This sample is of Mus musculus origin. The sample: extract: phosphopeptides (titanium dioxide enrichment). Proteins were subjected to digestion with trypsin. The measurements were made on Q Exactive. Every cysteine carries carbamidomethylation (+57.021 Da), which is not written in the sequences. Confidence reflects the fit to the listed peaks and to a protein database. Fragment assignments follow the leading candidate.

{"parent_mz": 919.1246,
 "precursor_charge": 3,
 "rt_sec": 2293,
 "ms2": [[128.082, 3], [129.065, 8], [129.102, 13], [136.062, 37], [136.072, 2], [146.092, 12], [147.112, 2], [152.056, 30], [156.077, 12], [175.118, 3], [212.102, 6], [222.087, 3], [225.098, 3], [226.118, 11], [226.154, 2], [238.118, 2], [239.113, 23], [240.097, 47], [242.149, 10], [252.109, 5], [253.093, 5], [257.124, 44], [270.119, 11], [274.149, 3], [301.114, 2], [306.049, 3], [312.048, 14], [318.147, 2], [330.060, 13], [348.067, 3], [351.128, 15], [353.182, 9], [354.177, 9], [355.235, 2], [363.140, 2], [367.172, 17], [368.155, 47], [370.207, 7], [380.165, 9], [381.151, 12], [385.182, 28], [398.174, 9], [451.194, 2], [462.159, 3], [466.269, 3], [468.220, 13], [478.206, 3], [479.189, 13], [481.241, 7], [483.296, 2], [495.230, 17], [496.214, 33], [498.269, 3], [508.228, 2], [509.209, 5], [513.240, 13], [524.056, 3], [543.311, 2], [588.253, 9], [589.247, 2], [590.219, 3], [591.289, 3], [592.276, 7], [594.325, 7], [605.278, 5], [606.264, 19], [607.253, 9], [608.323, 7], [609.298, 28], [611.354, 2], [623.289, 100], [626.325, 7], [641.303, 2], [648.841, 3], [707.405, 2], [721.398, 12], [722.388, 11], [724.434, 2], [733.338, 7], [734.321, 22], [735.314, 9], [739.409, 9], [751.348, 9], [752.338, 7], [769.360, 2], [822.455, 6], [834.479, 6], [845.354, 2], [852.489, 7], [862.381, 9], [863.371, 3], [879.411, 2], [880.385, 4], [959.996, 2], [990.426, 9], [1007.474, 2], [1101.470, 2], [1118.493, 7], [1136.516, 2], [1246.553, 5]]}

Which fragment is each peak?
y1	156.077
internal QP	226.118
b2-H2O	239.113
b2-NH3	240.097
internal QL	242.149
y2-H2O	252.109
y2-NH3	253.093
b2	257.124
y2	270.119
internal QQP	354.177
internal QLL	355.235
b3-H2O	367.172
b3-NH3	368.155
internal QQL	370.207
y3-H2O	380.165
y3-NH3	381.151
b3	385.182
y3	398.174
internal PQQN	468.220
internal QQLL	483.296
b4-H2O	495.230
b4-NH3	496.214
internal QQQL	498.269
y4-H2O	508.228
y4-NH3	509.209
b4	513.240
y5-NH3	606.264
b5-NH3	609.298
y5	623.289
b5	626.325
b6-H2O	721.398
b6-NH3	722.388
y6-NH3	734.321
b6	739.409
y6	751.348
b7-H2O	834.479
b7	852.489
y7-NH3	862.381
y7	879.411
y8	1007.474
y9-NH3	1118.493
y10-NH3	1246.553

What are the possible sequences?
  QQQQLLIQQQQQQQQQQPQQNH (prob. 0.99)

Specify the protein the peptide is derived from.
Protein lin-7 homolog A (Lin7a, Q8JZS0), residues 210 to 231.

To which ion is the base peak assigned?
m/z 623.289 is assigned as y5, that is, the last 5 residues (PQQNH), charge 1+.

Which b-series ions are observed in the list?
b2, b3, b4, b5, b6 and b7.

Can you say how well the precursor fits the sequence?
-1.0 ppm, based on a calculated m/z of 919.1255.